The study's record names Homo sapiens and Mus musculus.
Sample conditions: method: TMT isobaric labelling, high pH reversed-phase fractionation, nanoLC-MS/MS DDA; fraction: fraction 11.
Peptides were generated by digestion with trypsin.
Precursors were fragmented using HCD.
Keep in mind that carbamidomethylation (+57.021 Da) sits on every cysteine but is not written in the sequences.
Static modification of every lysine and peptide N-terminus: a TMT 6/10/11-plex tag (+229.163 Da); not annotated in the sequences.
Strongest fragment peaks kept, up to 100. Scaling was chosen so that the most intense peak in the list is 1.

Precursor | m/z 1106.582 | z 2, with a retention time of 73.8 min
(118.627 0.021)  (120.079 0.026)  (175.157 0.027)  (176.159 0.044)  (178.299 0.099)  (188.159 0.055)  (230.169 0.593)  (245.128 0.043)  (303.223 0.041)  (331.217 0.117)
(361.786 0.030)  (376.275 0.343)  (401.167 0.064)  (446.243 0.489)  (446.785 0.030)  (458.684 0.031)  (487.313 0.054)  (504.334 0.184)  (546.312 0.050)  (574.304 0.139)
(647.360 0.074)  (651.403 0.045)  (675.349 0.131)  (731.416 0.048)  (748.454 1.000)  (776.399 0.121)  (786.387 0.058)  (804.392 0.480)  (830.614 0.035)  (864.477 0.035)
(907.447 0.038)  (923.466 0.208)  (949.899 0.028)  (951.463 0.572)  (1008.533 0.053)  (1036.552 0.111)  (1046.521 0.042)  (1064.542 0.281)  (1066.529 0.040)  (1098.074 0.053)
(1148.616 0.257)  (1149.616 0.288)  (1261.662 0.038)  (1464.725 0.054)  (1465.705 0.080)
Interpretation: TDQTEFIPSTDPFQK [0.99]
Formula: C94[13C]8H156N20[15N]2O32 | Share of listed intensity explained: 88% | Bonds covered: 11 of 14 | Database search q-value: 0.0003 | Protein match: Coiled-coil domain-containing protein 134 (Ccdc134, Q8C7V8) | Position in protein: 184-198 | Measured neutral mass: 2211.149 Da
Fragment matches: 376.275: y1 | 504.334: y2 | 651.403: y3 | 748.454: y4 | 1148.616: y8 | 331.217: b1 | 446.243: b2 | 574.304: b3 | 675.349: b4 | 804.392: b5 | 951.463: b6 | 1064.542: b7 | 487.313: y2-NH3 | 786.387: b5-H2O | 1046.521: b7-H2O | 303.223: a1 | 546.312: a3 | 647.360: a4 | 776.399: a5 | 923.466: a6 | 1036.552: a7 | 1098.074: precursor-NH3++ | 245.128: internal PF | 401.167: internal PSTD | 120.079: F immonium | 230.169: tag ion | 1149.616: y8 isotope